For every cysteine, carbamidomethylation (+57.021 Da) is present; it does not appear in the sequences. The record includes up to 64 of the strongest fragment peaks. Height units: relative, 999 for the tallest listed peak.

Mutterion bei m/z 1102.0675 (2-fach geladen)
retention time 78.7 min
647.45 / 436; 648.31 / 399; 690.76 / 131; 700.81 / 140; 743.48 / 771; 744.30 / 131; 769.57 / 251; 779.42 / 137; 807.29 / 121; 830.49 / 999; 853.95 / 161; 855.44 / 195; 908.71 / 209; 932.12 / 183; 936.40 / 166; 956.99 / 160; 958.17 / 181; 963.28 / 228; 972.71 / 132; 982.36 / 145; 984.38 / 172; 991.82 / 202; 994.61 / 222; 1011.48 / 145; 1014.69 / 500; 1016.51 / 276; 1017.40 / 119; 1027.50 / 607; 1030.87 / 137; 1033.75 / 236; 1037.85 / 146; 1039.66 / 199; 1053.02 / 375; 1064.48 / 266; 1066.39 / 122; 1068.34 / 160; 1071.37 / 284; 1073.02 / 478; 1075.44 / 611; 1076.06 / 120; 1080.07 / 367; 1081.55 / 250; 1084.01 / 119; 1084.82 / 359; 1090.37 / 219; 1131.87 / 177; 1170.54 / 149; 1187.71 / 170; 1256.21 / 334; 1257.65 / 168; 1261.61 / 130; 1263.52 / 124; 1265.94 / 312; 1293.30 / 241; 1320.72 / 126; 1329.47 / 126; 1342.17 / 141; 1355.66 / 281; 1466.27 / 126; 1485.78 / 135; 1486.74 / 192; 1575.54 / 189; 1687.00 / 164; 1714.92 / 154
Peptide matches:
1. EIVM(ox)TQSPATLSVSPGERATL - 0.65
Precursor neutral mass: 2202.120 Da
Identified fragments: 743.48 y7+, 744.30 y7+ isotope, 830.49 y8+, 1016.51 y10+, 1017.40 y10+ isotope, 1037.85 y20++, 1170.54 b11-NH3+, 1187.71 b11+, 1257.65 b12-NH3+, 1355.66 b13-H2O+, 1485.78 y15+, 1714.92 y17+

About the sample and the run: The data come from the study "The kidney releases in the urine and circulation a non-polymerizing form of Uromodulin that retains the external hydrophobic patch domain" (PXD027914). The sample is from Homo sapiens. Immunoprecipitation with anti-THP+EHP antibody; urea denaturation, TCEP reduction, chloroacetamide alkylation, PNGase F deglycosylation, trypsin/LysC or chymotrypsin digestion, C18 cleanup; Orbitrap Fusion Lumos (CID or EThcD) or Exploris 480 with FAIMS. Conditions of this sample: method: Orbitrap Fusion Lumos, chymotrypsin digest, CID. The digesting enzyme was chymotrypsin. The spectra were recorded with CID fragmentation. Fragment m/z values are accurate only to about 0.5.